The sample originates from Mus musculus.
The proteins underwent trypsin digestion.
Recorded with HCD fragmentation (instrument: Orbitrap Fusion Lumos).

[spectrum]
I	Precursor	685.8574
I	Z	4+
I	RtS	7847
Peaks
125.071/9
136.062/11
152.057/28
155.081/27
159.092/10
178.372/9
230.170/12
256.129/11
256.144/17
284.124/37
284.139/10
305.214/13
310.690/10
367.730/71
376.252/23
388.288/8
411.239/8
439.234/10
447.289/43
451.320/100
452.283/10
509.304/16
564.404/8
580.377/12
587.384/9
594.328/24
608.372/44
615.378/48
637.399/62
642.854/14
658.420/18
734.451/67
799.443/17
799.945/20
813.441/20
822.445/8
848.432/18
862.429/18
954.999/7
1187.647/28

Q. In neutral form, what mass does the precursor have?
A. 2739.400 Da. Working: subtract the proton mass 1.00728 from the m/z, then multiply by 4.

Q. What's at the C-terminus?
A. Lysine (K).

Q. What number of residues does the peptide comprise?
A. The peptide is 19 residues long.

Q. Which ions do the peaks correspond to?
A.
  451.320 y1
  637.399 y2
  734.451 y3
  367.730 y3^2
  452.283 b1
  509.304 b2
  608.372 b3
  862.429 b13^2
  310.690 y2-NH3^2
  1187.647 b9-H3PO4
  594.328 b9-H3PO4^2
  642.854 b10-H3PO4^2
  813.441 b13-H3PO4^2
  954.999 b16-H3PO4^2
  580.377 a3
  155.081 internal PG
  256.144 internal PW-CO
  284.124 internal PGE
  284.139 internal PW
  439.234 internal PPPF
  159.092 imm(W)
  305.214 whole tag

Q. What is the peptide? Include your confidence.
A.
* (+304.21)-FGVPAEGRS(+79.97)PPPFPGEPWK(+304.21), very strong

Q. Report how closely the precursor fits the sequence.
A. Calc. m/z 685.8591, error -2.4 ppm.